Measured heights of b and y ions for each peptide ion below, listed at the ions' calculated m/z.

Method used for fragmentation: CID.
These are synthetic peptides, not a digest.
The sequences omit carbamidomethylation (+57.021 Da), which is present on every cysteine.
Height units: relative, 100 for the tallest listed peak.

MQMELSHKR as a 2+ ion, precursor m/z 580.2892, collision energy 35
175.119; 10 "y1"
260.106; 31 "b2"
303.214; 10 "y2"
320.698; 3 "y5++"
385.219; 3 "y6++"
391.147; 11 "b3"
429.186; 2 "b7++"
440.273; 18 "y3"
450.740; 40 "y7++"
493.233; 4 "b8++"
514.769; 17 "y8++"
520.189; 24 "b4"
527.305; 55 "y4"
633.273; 6 "b5"
640.389; 40 "y5"
720.305; 2 "b6"
769.432; 43 "y6"
857.364; 10 "b7"
900.472; 100 "y7"
985.459; 33 "b8"
1028.531; 5 "y8"

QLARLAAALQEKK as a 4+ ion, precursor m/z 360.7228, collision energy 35
138.108; 17 "y2++"
147.113; 15 "y1"
235.148; 1 "b4++"
239.482; 1 "y6+++"
242.150; 7 "b2"
263.161; 6 "y7+++"
266.658; 8 "y4++"
275.208; 25 "y2"
286.840; 4 "y8+++"
313.187; 2 "b3"
323.200; 22 "y5++"
324.534; 15 "y9+++"
327.208; 3 "b6++"
358.719; 1 "y6++"
362.727; 1 "b7++"
376.568; 33 "y10+++"
398.245; 4 "b8++"
400.247; 100 "y11+++"
404.250; 35 "y3"
429.756; 47 "y8++"
437.942; 18 "y12+++"
454.787; 63 "b9++"
469.288; 13 "b4"
486.298; 11 "y9++"
532.309; 34 "y4"
564.348; 1 "y10++"
582.372; 1 "b5"
583.338; 3 "b11++"
645.393; 4 "y5"
653.409; 1 "b6"
716.430; 2 "y6"
724.446; 1 "b7"
787.467; 1 "y7"
795.484; 1 "b8"
908.568; 1 "b9"

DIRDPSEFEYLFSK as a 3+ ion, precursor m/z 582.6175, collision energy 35
191.110; 1 "y3++"
229.118; 4 "b2"
234.145; 11 "y2"
250.627; 1 "b4++"
299.153; 1 "b5++"
329.184; 5 "y5++"
342.669; 10 "b6++"
381.213; 44 "y3"
385.219; 5 "b3"
393.705; 6 "y6++"
407.190; 25 "b7++"
467.239; 82 "y7++"
480.725; 43 "b8++"
494.297; 29 "y4"
500.246; 9 "b4"
531.761; 16 "y8++"
545.246; 66 "b9++"
575.277; 1 "y9++"
597.299; 5 "b5"
623.803; 10 "y10++"
626.778; 52 "b10++"
657.361; 100 "y5"
681.317; 2 "y11++"
683.320; 62 "b11++"
684.331; 37 "b6"
756.854; 39 "b12++"
759.367; 37 "y12++"
786.403; 62 "y6"
800.370; 18 "b13++"
813.374; 67 "b7"
933.472; 43 "y7"
960.442; 8 "b8"
1062.514; 6 "y8"
1089.485; 4 "b9"
1149.546; 1 "y9"
1246.599; 1 "y10"
1252.548; 2 "b10"
1365.632; 1 "b11"

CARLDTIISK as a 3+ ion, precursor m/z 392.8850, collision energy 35
147.113; 9 "y1"
174.118; 3 "y3++"
194.592; 2 "b3++"
230.660; 9 "y4++"
232.075; 5 "b2"
234.145; 17 "y2"
251.134; 3 "b4++"
281.184; 5 "y5++"
308.647; 33 "b5++"
338.697; 2 "y6++"
347.229; 100 "y3"
359.171; 22 "b6++"
388.176; 6 "b3"
415.713; 10 "b7++"
460.313; 26 "y4"
472.255; 4 "b8++"
473.290; 31 "y8++"
501.260; 7 "b4"
508.809; 23 "y9++"
515.771; 4 "b9++"
561.361; 24 "y5"
616.287; 8 "b5"
676.388; 5 "y6"
717.335; 28 "b6"
789.472; 1 "y7"
830.419; 12 "b7"
943.503; 1 "b8"

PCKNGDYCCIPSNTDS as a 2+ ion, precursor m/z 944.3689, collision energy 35
322.124; 1 "y3"
386.186; 2 "b3"
436.167; 1 "y4"
498.189; 2 "b8++"
500.229; 1 "b4"
523.199; 2 "y5"
557.250; 1 "b5"
578.204; 1 "b9++"
620.252; 64 "y6"
672.277; 9 "b6"
683.273; 9 "b11++"
726.789; 1 "b12++"
733.336; 6 "y7"
783.810; 4 "b13++"
834.334; 2 "b14++"
835.340; 10 "b7"
891.848; 43 "b15++"
893.367; 5 "y8"
895.843; 1 "y15++"
995.371; 5 "b8"
1053.398; 5 "y9"
1155.402; 7 "b9"
1216.461; 5 "y10"
1268.486; 100 "b10"
1331.488; 1 "y11"
1365.538; 1 "b11"
1388.509; 1 "y12"
1452.570; 2 "b12"
1502.552; 1 "y13"
1566.613; 1 "b13"
1630.647; 1 "y14"
1790.678; 1 "y15"

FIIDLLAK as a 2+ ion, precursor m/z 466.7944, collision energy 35
147.113; 1 "y1"
218.150; 1 "y2"
261.160; 28 "b2"
331.234; 1 "y3"
336.718; 1 "y6++"
374.244; 3 "b3"
393.260; 1 "y7++"
444.318; 1 "y4"
489.271; 1 "b4"
559.345; 8 "y5"
602.355; 1 "b5"
672.429; 100 "y6"
715.439; 1 "b6"
785.513; 2 "y7"
786.476; 1 "b7"

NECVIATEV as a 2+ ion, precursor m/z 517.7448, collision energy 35
244.093; 2 "b2"
247.129; 16 "y2"
348.177; 46 "y3"
404.123; 8 "b3"
419.214; 73 "y4"
503.192; 45 "b4"
532.298; 25 "y5"
616.276; 100 "b5"
631.366; 1 "y6"
687.313; 76 "b6"
788.361; 45 "b7"
791.397; 3 "y7"
917.403; 50 "b8"
920.439; 1 "y8"

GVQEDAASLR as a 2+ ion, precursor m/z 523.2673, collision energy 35
157.097; 2 "b2"
175.119; 3 "y1"
259.158; 1 "y5++"
285.156; 10 "b3"
288.203; 8 "y2"
316.672; 1 "y6++"
375.235; 29 "y3"
414.198; 8 "b4"
445.222; 100 "y8++"
446.272; 17 "y4"
494.757; 1 "y9++"
517.309; 9 "y5"
529.225; 1 "b5"
600.262; 9 "b6"
632.336; 15 "y6"
671.299; 18 "b7"
758.332; 6 "b8"
761.379; 27 "y7"
871.416; 4 "b9"
889.437; 8 "y8"

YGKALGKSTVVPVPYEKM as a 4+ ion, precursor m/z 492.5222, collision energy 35
150.058; 1 "y1"
175.097; 1 "b3++"
204.102; 1 "y3++"
221.092; 1 "b2"
240.146; 1 "b7+++"
267.158; 1 "b5++"
269.157; 1 "b8+++"
278.153; 1 "y2"
285.633; 1 "y4++"
334.160; 64 "y5++"
335.862; 1 "b10+++"
349.187; 1 "b3"
359.716; 2 "b7++"
368.885; 6 "b11+++"
383.694; 1 "y6++"
401.236; 100 "b12+++"
407.196; 1 "y3"
420.224; 1 "b4"
432.220; 19 "y7++"
434.259; 42 "b13+++"
466.610; 1 "b14+++"
478.927; 1 "y13+++"
481.754; 1 "y8++"
503.290; 6 "b10++"
516.622; 1 "y14+++"
520.964; 1 "b15+++"
531.289; 1 "y9++"
533.308; 1 "b5"
540.301; 1 "y15+++"
552.824; 67 "b11++"
563.979; 1 "b16+++"
570.259; 3 "y4"
590.330; 1 "b6"
601.351; 21 "b12++"
606.677; 2 "b17+++"
625.328; 1 "y11++"
650.885; 53 "b13++"
667.312; 61 "y5"
689.376; 2 "y12++"
699.411; 1 "b14++"
718.425; 1 "b7"
766.380; 1 "y6"
774.429; 1 "y14++"
805.457; 1 "b8"
845.464; 1 "b16++"
863.433; 3 "y7"
906.504; 1 "b9"
1005.573; 1 "b10"
1104.641; 1 "b11"

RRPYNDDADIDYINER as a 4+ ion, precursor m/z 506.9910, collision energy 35
157.108; 1 "b2++"
175.119; 1 "y1"
191.780; 1 "b4+++"
205.635; 1 "b3++"
209.606; 1 "y3++"
266.148; 5 "y4++"
268.137; 1 "b6+++"
287.166; 1 "b4++"
304.162; 3 "y2"
306.479; 1 "b7+++"
313.210; 1 "b2"
344.188; 1 "b5++"
347.680; 21 "y5++"
368.500; 1 "b9+++"
405.193; 10 "y6++"
406.195; 9 "b10+++"
410.262; 1 "b3"
418.204; 61 "y3"
444.537; 13 "b11+++"
459.215; 2 "b7++"
461.735; 3 "y7++"
494.733; 7 "b8++"
498.892; 3 "b12+++"
519.249; 1 "y8++"
531.289; 40 "y4"
552.247; 34 "b9++"
573.326; 1 "b4"
574.601; 1 "b14+++"
608.789; 18 "b10++"
612.281; 1 "y10++"
617.615; 1 "b15+++"
623.618; 1 "y15+++"
666.302; 100 "b11++"
669.794; 1 "y11++"
687.369; 1 "b5"
694.352; 14 "y5"
747.834; 57 "b12++"
802.395; 1 "b6"
804.376; 2 "b13++"
808.347; 1 "y13++"
809.379; 7 "y6"
922.463; 1 "y7"
925.919; 1 "b15++"

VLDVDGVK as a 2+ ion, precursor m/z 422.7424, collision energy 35
147.113; 1 "y1"
213.160; 26 "b2"
246.181; 1 "y2"
259.153; 1 "y5++"
303.203; 3 "y3"
316.666; 1 "y6++"
328.187; 5 "b3"
373.208; 2 "y7++"
418.230; 1 "y4"
427.255; 1 "b4"
517.298; 6 "y5"
542.282; 1 "b5"
599.304; 1 "b6"
632.325; 100 "y6"
698.372; 1 "b7"
745.409; 11 "y7"

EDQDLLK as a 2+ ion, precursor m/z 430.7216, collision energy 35
147.113; 62 "y1"
245.077; 4 "b2"
260.197; 100 "y2"
308.687; 15 "y5++"
366.200; 1 "y6++"
373.135; 32 "b3"
373.281; 32 "y3"
488.162; 61 "b4"
488.308; 61 "y4"
601.246; 1 "b5"
616.366; 9 "y5"
714.330; 4 "b6"
731.393; 1 "y6"

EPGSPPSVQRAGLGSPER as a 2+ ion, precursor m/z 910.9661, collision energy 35
284.124; 1 "b3"
304.162; 1 "y2"
371.156; 1 "b4"
401.214; 1 "y3"
468.209; 1 "b5"
488.246; 1 "y4"
518.265; 1 "b10++"
535.789; 1 "y10++"
545.268; 1 "y5"
565.262; 1 "b6"
582.294; 1 "b12++"
585.323; 1 "y11++"
628.839; 1 "y12++"
638.836; 1 "b13++"
652.294; 1 "b7"
658.352; 1 "y6"
667.347; 1 "b14++"
677.365; 1 "y13++"
715.373; 1 "y7"
725.892; 7 "y14++"
751.362; 1 "b8"
759.389; 1 "b16++"
769.408; 3 "y15++"
786.410; 1 "y8"
797.918; 18 "y16++"
823.910; 1 "b17++"
846.445; 100 "y17++"
942.512; 1 "y9"
1035.522; 1 "b10"
1070.570; 1 "y10"
1106.559; 1 "b11"
1163.580; 1 "b12"
1169.639; 1 "y11"
1276.664; 1 "b13"
1333.686; 1 "b14"
1353.723; 1 "y13"
1420.718; 1 "b15"
1450.776; 1 "y14"
1517.771; 1 "b16"
1646.813; 2 "b17"